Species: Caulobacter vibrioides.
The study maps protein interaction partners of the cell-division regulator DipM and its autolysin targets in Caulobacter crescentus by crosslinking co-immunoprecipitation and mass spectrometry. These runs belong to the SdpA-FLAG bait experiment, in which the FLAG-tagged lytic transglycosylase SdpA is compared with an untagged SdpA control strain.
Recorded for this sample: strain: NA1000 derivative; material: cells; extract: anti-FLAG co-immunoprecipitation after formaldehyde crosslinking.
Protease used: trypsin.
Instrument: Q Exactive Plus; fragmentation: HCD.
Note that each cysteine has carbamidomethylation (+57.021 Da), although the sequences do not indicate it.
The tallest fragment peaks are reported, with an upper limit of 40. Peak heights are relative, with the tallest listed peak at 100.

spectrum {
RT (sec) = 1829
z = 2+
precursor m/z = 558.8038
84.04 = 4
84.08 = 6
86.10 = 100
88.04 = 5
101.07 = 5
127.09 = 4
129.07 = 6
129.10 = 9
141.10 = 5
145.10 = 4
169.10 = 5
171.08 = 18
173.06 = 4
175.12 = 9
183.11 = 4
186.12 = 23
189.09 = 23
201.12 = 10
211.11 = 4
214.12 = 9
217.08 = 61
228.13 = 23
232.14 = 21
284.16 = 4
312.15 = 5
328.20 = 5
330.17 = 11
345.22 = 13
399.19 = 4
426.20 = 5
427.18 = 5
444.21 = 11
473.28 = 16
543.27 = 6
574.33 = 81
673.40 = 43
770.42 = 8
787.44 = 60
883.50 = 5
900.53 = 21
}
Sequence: TDLNVTQLGR - very high, 99%
Theoretical neutral mass: 1115.5935 Da; Precursor mass error: -0.4 ppm; Cleavages seen: 8 of 9; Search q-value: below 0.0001; Order taken from the database: T1-D2
Peaks accounted for: immonium L/I (86.10); y5 (574.33); b2 (217.08); y7 (787.44); y6 (673.40); int NV-CO (186.12); int LN (228.13); a2 (189.09); y8 (900.53); y2 (232.14); y4 (473.28); y3 (345.22); b3 (330.17); b4 (444.21); int VT (201.12); int NV (214.12); y1 (175.12); y7-NH3 (770.42); b5 (543.27); b4-NH3 (427.18); y8-NH3 (883.50); b4-H2O (426.20); immonium D (88.04); y3-NH3 (328.20); b3-H2O (312.15); immonium Q (101.07); int VT-H2O (183.11); immonium Q-NH3 (84.04)